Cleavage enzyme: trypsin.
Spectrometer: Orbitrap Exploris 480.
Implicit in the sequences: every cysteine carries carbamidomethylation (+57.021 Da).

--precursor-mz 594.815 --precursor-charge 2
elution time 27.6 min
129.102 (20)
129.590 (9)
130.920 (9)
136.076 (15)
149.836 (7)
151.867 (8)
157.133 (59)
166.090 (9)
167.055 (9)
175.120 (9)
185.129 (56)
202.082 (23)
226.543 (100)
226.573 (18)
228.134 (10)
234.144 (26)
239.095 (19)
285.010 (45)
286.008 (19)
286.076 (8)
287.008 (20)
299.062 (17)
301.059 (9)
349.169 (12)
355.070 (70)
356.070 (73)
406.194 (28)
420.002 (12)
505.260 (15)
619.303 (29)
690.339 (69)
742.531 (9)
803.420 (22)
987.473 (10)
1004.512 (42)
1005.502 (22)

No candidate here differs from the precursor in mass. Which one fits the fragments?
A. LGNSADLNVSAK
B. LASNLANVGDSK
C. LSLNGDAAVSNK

Candidate B: LASNLANVGDSK. Matched fragment ions of the b and y series: 0 for A, 9 for B and 0 for C.

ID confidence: 0.99
Peak annotations:
m/z 690.339: y7
m/z 157.133: a2
m/z 185.129: b2
m/z 1004.512: y10
m/z 619.303: y6
m/z 406.194: y4
m/z 234.144: y2
m/z 803.420: y8
m/z 129.102: y1-H2O
m/z 505.260: y5
m/z 349.169: y3
m/z 987.473: y10-NH3